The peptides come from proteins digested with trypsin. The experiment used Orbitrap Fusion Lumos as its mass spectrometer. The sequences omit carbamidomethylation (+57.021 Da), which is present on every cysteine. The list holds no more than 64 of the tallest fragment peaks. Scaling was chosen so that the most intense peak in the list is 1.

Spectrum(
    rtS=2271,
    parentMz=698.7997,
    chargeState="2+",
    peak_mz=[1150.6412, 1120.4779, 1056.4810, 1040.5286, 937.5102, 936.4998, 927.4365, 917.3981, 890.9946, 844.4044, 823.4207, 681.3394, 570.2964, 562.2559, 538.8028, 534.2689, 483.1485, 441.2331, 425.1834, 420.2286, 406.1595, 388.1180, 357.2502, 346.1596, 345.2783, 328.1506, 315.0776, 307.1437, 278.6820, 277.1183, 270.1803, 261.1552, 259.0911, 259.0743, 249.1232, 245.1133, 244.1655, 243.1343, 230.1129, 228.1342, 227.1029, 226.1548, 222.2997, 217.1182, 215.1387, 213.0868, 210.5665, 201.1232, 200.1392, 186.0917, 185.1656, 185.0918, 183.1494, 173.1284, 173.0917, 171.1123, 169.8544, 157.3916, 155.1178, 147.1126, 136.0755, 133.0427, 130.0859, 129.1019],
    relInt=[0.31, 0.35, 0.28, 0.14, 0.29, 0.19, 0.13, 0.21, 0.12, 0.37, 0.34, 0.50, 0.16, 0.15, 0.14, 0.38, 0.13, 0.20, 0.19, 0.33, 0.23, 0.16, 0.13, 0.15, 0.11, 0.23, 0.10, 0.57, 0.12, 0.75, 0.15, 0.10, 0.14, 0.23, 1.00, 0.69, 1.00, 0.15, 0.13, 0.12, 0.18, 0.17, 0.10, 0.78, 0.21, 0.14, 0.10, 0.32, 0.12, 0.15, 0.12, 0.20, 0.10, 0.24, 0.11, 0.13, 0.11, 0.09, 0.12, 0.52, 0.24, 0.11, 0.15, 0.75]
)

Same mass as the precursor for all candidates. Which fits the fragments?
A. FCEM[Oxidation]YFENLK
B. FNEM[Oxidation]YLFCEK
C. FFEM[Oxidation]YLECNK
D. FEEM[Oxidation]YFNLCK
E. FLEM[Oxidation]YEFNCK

FEEM[Oxidation]YFNLCK, option D.

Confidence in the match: 0.99
Labelled peaks: y1-H2O = 129.1019, y1-NH3 = 130.0859, imm(C(cam)) = 133.0427, imm(Y) = 136.0755, y1 = 147.1126, a2 = 249.1232, b2 = 277.1183, y2 = 307.1437, b3 = 406.1595, y3 = 420.2286, internal YFN = 425.1834, y4 = 534.2689, y5 = 681.3394, y6 = 844.4044, y7-CH4SO = 927.4365, y8-CH4SO = 1056.4810, y8 = 1120.4779